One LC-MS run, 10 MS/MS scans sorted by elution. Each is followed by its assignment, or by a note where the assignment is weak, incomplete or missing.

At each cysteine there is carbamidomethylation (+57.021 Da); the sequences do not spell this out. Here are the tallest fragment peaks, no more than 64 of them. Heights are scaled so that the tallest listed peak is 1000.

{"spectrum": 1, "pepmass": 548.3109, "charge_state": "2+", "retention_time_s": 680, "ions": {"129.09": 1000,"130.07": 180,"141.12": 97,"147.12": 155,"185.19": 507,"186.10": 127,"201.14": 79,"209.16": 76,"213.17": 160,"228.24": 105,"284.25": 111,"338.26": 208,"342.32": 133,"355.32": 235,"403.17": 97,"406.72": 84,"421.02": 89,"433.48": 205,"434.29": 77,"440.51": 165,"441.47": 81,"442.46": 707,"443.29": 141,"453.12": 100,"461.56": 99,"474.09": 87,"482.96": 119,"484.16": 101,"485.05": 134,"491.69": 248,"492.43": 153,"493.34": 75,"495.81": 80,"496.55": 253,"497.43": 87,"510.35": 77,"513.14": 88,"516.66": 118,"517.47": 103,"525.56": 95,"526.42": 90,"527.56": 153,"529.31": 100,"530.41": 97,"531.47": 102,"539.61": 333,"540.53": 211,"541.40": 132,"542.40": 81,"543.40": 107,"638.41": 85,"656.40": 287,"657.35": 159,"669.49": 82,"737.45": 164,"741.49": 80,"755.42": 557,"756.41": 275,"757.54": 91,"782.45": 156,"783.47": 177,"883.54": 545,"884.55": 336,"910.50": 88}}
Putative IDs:
1) IVKVDADAHK (prob. 99%)
Modifications: none | Elemental formula: C48H82N14O15 | Calculated monoisotopic mass: 1094.6084 Da | Neutral mass: 1094.607 Da
Peaks accounted for: y1-H2O = 129.09, y1 = 147.12, a2 = 185.19, b2 = 213.17, y2 = 284.25, y3-NH3 = 338.26, y3 = 355.32, b4 = 440.51, y8++ = 442.46, precursor-H2O++ = 539.61, y6-H2O = 638.41, y6 = 656.40, y6 13C = 657.35, y7-H2O = 737.45, b7 = 741.49, y7 = 755.42, y7 13C = 756.41, y8 = 883.54, y8 13C = 884.55

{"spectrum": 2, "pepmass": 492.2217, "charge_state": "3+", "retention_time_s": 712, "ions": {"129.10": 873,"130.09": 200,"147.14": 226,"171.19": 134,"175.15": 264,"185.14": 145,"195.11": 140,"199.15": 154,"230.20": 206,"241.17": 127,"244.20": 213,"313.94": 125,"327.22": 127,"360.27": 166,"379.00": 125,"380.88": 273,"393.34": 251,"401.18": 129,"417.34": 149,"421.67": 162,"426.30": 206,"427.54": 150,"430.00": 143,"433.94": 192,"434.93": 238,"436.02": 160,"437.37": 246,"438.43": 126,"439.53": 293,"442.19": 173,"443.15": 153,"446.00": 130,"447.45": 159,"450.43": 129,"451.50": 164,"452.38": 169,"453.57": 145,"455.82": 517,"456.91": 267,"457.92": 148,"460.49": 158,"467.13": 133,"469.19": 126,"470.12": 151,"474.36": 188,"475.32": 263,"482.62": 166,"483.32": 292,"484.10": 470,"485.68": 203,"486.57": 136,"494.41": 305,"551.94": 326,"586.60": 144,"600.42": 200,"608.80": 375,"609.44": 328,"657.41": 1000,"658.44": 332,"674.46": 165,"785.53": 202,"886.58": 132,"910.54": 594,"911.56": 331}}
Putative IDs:
1) EENDNLREDNAR (prob. 99%)
Modifications: none | Elemental formula: C56H91N21O26 | Calculated monoisotopic mass: 1473.6444 Da | Neutral mass: 1473.643 Da
Peaks accounted for: y1 = 175.15, b2-H2O = 241.17, y3 = 360.27, y6++ = 380.88, y7++ = 437.37, b4-H2O = 470.12, y4 = 475.32, y8++ = 494.41, y9++ = 551.94, y10++ = 608.80

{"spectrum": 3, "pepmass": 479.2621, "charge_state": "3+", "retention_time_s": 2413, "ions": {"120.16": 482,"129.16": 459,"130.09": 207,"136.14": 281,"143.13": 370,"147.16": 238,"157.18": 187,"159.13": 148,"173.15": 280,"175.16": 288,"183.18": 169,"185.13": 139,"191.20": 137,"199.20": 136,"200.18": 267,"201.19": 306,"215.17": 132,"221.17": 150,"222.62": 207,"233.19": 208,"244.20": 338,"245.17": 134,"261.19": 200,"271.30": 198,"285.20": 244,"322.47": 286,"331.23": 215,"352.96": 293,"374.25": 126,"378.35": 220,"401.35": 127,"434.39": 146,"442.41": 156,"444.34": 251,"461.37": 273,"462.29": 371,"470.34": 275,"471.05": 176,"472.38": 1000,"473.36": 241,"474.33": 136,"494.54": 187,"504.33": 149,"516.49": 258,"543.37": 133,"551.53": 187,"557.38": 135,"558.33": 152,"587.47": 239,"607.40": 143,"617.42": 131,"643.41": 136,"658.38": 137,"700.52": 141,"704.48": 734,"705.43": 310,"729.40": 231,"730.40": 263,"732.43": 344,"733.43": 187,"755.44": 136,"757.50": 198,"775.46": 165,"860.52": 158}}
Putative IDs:
1) ARPFPYPYLSPK (prob. 99%)
Modifications: none | Elemental formula: C71H102N16O16 | Calculated monoisotopic mass: 1434.7660 Da | Neutral mass: 1434.764 Da
Peaks accounted for: imm. F = 120.16, y1-H2O = 129.16, imm. Y = 136.14, y1 = 147.16, a2 = 200.18, y2 = 244.20, b5++ = 285.20, y3 = 331.23, y6++ = 352.96, y7++ = 434.39, y4 = 444.34, b4 = 472.38, b4 13C = 473.36, y5 = 607.40, y6 = 704.48, y6 13C = 705.43, b6 = 732.43, b6 13C = 733.43

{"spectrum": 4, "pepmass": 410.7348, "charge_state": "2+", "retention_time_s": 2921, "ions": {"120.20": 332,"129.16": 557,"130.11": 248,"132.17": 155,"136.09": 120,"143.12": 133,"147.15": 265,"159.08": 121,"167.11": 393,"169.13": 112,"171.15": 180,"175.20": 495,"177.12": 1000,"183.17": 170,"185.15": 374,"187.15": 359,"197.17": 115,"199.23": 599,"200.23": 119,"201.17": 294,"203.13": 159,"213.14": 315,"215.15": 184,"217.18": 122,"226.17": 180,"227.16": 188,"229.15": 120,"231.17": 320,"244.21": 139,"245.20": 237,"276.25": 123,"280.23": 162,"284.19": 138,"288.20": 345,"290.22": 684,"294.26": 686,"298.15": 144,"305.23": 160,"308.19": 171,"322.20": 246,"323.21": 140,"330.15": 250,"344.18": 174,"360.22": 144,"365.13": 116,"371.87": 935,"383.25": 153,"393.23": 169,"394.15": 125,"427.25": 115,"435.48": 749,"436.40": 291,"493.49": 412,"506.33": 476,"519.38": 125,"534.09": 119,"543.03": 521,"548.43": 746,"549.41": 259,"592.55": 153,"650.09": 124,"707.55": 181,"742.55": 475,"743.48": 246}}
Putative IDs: none found
Neutral mass: 819.455 Da

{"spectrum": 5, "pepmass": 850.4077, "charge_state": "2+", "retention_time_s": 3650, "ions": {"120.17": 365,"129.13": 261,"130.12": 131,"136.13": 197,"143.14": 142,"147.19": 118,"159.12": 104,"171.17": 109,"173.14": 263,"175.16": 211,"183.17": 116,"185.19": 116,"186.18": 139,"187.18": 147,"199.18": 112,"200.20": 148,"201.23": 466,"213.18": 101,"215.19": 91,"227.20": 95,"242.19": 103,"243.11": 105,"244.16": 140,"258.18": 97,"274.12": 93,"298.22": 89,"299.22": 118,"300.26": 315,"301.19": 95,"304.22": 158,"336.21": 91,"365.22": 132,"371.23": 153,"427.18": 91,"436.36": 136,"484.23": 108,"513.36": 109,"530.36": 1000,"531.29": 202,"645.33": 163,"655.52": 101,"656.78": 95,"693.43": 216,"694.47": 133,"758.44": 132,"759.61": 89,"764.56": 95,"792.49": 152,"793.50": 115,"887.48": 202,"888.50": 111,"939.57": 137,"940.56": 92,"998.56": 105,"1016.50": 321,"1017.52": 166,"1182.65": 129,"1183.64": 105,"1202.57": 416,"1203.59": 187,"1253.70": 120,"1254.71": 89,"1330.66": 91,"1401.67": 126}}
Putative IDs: unknown
Neutral mass: 1698.801 Da

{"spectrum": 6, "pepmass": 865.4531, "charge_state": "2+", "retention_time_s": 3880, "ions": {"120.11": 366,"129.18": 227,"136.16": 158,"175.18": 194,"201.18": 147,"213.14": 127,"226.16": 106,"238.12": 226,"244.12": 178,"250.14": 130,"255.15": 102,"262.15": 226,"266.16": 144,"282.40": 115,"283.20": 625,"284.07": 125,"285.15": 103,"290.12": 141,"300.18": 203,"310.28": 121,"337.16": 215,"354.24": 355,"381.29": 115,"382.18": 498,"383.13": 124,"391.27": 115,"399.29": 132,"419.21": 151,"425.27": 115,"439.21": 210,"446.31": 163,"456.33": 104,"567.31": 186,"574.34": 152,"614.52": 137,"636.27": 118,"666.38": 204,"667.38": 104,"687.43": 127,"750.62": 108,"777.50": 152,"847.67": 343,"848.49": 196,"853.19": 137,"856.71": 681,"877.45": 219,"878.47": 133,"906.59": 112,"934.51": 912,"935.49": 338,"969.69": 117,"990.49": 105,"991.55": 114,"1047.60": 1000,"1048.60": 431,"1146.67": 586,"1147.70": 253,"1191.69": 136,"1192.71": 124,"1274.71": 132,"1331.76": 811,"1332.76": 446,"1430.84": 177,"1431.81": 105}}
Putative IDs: not identified
Neutral mass: 1728.892 Da

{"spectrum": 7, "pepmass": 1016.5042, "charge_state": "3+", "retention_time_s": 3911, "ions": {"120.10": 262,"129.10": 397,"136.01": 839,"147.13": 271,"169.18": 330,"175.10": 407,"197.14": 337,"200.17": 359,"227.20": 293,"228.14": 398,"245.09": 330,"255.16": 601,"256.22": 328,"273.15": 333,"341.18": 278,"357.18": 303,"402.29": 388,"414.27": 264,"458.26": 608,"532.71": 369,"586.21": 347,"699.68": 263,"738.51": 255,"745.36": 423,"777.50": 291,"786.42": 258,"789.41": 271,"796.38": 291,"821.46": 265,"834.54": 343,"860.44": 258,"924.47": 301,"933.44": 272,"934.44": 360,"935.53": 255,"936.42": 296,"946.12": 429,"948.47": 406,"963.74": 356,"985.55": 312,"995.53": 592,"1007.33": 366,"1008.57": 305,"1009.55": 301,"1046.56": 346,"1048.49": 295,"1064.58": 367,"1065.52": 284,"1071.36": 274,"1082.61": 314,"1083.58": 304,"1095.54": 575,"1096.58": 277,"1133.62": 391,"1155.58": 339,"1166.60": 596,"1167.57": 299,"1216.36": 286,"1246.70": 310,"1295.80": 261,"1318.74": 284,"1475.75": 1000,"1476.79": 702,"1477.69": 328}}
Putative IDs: unassigned
Neutral mass: 3046.491 Da

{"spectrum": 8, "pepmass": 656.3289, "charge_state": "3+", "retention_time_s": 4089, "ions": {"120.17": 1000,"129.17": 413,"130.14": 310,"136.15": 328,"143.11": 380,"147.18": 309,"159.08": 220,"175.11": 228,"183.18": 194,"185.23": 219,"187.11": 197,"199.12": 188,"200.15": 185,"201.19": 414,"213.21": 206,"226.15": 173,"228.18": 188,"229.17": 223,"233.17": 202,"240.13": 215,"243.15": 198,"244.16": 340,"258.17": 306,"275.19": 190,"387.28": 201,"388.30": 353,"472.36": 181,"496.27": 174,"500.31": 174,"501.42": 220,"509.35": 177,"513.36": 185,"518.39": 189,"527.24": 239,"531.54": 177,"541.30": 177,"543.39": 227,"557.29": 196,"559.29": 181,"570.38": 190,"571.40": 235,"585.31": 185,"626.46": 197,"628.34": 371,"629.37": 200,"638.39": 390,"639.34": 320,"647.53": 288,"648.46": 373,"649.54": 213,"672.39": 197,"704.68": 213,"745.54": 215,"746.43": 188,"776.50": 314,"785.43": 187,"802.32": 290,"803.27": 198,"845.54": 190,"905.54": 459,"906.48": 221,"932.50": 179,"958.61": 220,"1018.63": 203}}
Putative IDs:
1) VESDQNEFIEQFILQK (prob. 99%)
Modifications: none | Elemental formula: C88H135N21O30 | Calculated monoisotopic mass: 1965.9684 Da | Neutral mass: 1965.965 Da
Peaks accounted for: imm. F = 120.17, y1-H2O = 129.17, y1 = 147.18, a2 = 201.19, b2 = 229.17, y2-NH3 = 258.17, y2 = 275.19, y3 = 388.30, y4 = 501.42, b5-H2O = 541.30, b5 = 559.29, y5 = 648.46, y6 = 776.50, b7 = 802.32, y7 = 905.54, y7 13C = 906.48, y8 = 1018.63

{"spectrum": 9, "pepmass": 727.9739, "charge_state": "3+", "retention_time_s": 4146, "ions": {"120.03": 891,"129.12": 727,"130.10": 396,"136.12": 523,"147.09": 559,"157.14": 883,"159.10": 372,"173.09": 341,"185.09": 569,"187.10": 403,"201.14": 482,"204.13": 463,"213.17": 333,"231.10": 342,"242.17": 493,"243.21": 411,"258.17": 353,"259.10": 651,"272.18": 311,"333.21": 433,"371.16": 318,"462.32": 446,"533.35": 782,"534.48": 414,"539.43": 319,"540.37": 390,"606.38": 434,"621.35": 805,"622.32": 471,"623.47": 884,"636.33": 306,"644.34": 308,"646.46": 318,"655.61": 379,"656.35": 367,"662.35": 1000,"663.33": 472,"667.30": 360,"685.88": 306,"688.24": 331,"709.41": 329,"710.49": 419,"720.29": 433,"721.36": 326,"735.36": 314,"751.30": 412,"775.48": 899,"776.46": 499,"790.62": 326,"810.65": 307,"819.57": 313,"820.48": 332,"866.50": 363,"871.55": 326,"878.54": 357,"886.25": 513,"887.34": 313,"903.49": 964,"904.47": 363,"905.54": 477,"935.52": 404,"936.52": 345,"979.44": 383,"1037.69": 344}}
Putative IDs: not identified
Neutral mass: 2180.900 Da

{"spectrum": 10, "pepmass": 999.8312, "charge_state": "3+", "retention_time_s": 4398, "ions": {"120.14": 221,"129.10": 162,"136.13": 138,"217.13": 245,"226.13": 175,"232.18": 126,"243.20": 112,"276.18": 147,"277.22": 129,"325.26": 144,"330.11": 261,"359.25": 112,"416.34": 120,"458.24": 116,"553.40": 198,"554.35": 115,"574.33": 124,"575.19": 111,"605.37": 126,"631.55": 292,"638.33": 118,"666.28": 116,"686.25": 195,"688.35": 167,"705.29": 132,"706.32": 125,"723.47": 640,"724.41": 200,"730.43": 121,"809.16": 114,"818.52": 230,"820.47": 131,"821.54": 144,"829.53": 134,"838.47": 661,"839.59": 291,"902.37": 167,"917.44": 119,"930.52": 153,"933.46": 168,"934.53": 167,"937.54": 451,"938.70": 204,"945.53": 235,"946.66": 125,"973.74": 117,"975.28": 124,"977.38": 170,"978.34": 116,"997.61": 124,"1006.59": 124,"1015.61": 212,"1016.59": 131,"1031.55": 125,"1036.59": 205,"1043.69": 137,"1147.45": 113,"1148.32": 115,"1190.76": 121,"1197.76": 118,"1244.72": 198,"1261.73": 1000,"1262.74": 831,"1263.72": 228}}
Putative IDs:
1) GDM(+15.99)EQQTIEGASTSDAVAFITVVQSLKR (prob. 90%)
Modifications: oxidation on M3 | Elemental formula: C126H209N35O47S | Calculated monoisotopic mass: 2996.4761 Da | Neutral mass: 2996.472 Da
Peaks accounted for: imm. F = 120.14, y3 = 416.34, y5 = 631.55, b6 = 705.29, y6 = 730.43, y7 = 829.53, y8 = 930.52, y9 = 1043.69, y22++ = 1147.45, y10 = 1190.76, y11 = 1261.73, y11 13C = 1262.74

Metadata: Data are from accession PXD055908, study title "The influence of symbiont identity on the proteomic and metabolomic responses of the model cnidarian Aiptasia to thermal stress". The sample derives from Exaiptasia diaphana. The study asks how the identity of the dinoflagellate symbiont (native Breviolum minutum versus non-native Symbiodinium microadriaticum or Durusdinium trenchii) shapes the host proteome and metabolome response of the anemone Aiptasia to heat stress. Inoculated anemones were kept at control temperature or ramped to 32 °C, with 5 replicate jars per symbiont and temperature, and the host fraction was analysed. Sample conditions: material: host tissue fraction (symbionts removed). Protease: trypsin. The instrument was Orbitrap Fusion Lumos, and the fragmentation method was HCD. Expect fragment mass errors of up to 0.5 m/z.